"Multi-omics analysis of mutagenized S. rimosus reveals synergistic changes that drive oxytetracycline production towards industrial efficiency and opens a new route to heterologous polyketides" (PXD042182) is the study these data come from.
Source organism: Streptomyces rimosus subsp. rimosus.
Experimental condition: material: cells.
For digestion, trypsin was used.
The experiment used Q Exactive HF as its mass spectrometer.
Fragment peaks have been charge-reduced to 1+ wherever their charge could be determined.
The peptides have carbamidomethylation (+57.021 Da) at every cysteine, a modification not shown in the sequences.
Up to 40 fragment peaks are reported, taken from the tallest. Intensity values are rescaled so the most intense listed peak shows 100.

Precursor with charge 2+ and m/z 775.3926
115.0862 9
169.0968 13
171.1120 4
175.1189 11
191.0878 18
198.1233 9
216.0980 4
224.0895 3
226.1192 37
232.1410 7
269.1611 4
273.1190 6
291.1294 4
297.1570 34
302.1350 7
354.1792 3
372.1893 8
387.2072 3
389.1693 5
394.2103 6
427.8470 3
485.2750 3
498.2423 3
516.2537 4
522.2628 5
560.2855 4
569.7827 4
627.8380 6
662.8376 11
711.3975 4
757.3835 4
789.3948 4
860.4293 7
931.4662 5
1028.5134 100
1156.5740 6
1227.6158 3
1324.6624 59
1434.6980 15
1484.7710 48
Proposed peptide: PQPAQPAAAGTAAGADR, probability 99%
Modifications: none
Formula: C64H104N22O23
From protein: D-inositol 3-phosphate glycosyltransferase (mshA2, A0ABY3Z0W9)
Protein positions: 637-653
Organism: Streptomyces rimosus
Interpreted peaks: 169.0968 internal PA | 175.1189 y1 | 198.1233 a2 | 226.1192 b2 | 273.1190 y2-NH3 | 297.1570 internal QPA | 394.2103 b4 | 522.2628 b5 | 560.2855 y6 | 569.7827 y13-H2O 2+ | 662.8376 y15 2+ | 789.3948 y9 | 860.4293 y10 | 931.4662 y11 | 1028.5134 y12 | 1156.5740 y13 | 1227.6158 y14 | 1324.6624 y15 | 1434.6980 y16-H2O